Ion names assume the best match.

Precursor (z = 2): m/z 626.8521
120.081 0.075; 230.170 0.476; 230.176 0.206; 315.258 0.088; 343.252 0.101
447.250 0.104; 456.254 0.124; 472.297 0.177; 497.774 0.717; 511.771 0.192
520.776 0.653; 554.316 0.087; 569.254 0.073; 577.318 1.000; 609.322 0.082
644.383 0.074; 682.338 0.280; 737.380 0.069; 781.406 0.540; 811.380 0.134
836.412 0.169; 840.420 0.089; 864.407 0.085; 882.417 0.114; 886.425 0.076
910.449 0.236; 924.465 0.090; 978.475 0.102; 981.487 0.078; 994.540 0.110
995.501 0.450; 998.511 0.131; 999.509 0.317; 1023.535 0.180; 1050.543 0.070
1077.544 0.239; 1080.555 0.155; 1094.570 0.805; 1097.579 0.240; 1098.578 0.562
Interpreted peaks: 569.254: y4, 682.338: y5, 811.380: y6, 910.449: y7, 343.252: b1, 315.258: a1, 120.081: Imm-F, 230.170: cleaved tag
Peptide: [TMT6plex]-LVELFC[Carbamidomethyl]SR - 0.30; or [TMT6plex]-LEATINELV with a sodium ion in place of a proton (+21.982 Da); the site is not settled - 0.15

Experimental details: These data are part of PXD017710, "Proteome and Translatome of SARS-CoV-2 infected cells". Source species: Homo sapiens. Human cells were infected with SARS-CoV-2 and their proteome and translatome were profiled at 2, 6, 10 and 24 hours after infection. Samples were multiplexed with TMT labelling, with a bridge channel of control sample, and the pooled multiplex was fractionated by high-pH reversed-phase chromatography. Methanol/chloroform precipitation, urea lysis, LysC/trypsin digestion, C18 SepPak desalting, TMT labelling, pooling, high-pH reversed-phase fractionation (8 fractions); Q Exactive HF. Cleavage enzyme: trypsin. Instrument and fragmentation method: Q Exactive HF, HCD.